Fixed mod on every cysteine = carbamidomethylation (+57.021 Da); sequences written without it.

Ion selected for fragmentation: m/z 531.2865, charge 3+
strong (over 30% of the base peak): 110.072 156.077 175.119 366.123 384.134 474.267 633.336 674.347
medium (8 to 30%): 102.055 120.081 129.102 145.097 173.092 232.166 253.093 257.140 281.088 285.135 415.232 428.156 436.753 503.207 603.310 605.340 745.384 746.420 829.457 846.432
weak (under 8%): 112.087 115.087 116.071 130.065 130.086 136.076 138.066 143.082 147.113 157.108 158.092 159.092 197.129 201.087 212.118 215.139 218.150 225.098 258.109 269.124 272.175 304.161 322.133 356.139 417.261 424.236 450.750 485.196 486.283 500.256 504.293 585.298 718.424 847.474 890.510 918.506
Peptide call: RFLSELTAAEGLER
Probability: 0.99
Modifications: none
Calculated monoisotopic mass: 1590.8366 Da
Mass error: +0.7 ppm
Share of listed intensity explained: 42%
Measured neutral mass: 1590.838 Da
Order not fixed by the main ion series: R1-L3, G11-L12
Fragment assignments: 175.12 is y1, 304.16 is y2, 474.27 is y4, 603.31 is y5, 674.35 is y6, 745.38 is y7, 846.43 is y8, 417.26 is b3, 504.29 is b4, 633.34 is b5, 746.42 is b6, 847.47 is b7, 424.24 is b7^2, 918.51 is b8, 157.11 is y1-18, 158.09 is y1-17, 585.30 is y5-18, 486.28 is b4-18, 829.46 is b7-18, 415.23 is b7-18^2, 450.75 is b8-18^2, 605.34 is a5, 718.42 is a6, 890.51 is a8, 258.11 is int(AEG), 102.06 is imm E, 112.09 is imm R-17, 120.08 is imm F

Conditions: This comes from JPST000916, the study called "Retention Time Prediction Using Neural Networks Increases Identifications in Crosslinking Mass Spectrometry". Sample species: Escherichia coli. The sample: strain: K-12 BW25113; material: cell lysate (soluble high molecular weight proteome); treatment: crosslinked with disuccinimidyl suberate; extract: SEC fractions pooled, SCX and hSAX fractionation; fraction: SCX 18, hSAX 10. The proteins had been digested by trypsin. Spectrometer: Q Exactive.